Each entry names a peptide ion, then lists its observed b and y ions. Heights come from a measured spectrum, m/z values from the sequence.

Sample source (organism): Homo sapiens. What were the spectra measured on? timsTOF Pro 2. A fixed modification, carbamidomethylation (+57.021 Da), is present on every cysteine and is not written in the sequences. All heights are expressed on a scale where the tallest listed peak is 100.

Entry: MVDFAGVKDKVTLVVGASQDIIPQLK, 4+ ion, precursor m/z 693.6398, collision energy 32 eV
485.308:100 y4
564.249:27 b5
598.392:26 y5
702.881:35 b13++
711.476:45 y6
720.339:34 b7
826.503:56 y7
954.562:65 y8
1031.038:40 b20++
1087.580:41 b21++

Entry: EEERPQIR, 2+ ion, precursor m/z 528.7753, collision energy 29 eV
416.262:82 y3
513.314:100 y4
544.236:81 b4
769.348:83 b6
798.458:52 y6
882.432:78 b7

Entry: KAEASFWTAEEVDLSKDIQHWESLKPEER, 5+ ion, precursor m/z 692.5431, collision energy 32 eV
244.129:8 b5++
304.162:20 y2
329.182:7 b3
386.222:11 y6++
400.219:15 b4
410.703:13 b7++
429.738:10 y7++
433.204:10 y3
461.227:12 b8++
487.251:31 b5
494.259:12 y8++
496.745:6 b9++
530.257:71 y4
561.267:7 b10++
587.299:20 y9++
625.788:10 b11++
634.320:100 b6
655.828:10 y10++
658.352:21 y5
719.857:13 y11++
732.836:15 b13++
771.436:12 y6
776.399:25 y12++
789.378:5 b14++
820.399:43 b7
833.913:23 y13++
858.468:27 y7
897.960:8 y14++
921.446:18 b8
941.476:29 y15++
954.455:9 b17++
987.511:24 y8
992.484:30 b9
998.018:16 y16++
1010.997:7 b18++
1055.532:21 y17++
1075.026:14 b19++
1105.066:12 y18++
1121.526:8 b10
1169.587:12 y19++
1173.590:7 y9
1234.109:10 y20++
1250.569:12 b11
1269.627:5 y21++
1310.649:7 y10
1438.707:5 y11
1551.791:10 y12

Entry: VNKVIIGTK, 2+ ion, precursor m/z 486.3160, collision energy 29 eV
248.160:15 y2
305.182:19 y3
342.214:16 b3
418.266:33 y4
441.282:13 b4
531.350:40 y5
554.366:12 b5
630.419:100 y6
724.472:8 b7
758.513:24 y7
872.556:25 y8

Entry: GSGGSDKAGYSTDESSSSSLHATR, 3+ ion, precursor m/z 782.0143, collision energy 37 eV
276.167:18 y2
347.204:65 y3
429.725:100 y8++
473.241:39 y9++
484.263:51 y4
516.757:79 y10++
589.258:40 b7
592.247:91 b13++
638.792:47 y12++
660.295:36 b8
684.379:58 y6
689.316:43 y13++
700.284:46 b15++
717.316:51 b9
732.832:32 y14++
771.411:49 y7
858.443:90 y8
878.393:56 y17++
880.380:22 b10
945.475:39 y9
967.412:17 b11
999.420:69 b21++
1032.507:39 y10
1034.938:15 b22++
1068.459:34 b12
1085.462:44 b23++
1100.491:15 y22++
1161.549:43 y11
1183.486:84 b13

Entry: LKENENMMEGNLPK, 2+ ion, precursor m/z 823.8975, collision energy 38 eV
244.166:71 y2
528.314:75 y5
657.357:63 y6
788.397:32 y7
859.398:100 b7
1162.523:25 y10
1405.609:26 y12

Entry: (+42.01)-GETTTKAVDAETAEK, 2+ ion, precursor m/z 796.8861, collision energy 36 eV
276.155:8 y2
347.193:14 y3
431.177:5 b4
448.240:16 y4
577.283:20 y5
648.320:24 y6
660.320:29 b6
731.357:31 b7
763.347:53 y7
830.425:15 b8
862.415:56 y8
933.452:100 y9
945.452:8 b9
1016.490:5 b10
1061.547:4 y10
1145.532:4 b11
1246.580:3 b12
1317.617:5 b13
1446.659:4 b14

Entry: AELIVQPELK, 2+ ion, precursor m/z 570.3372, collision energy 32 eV
201.087:25 b2
260.197:14 y2
314.171:10 b3
389.239:12 y3
427.255:21 b4
486.292:100 y4
526.324:12 b5
614.351:22 y5
713.419:37 y6
826.503:26 y7
939.587:31 y8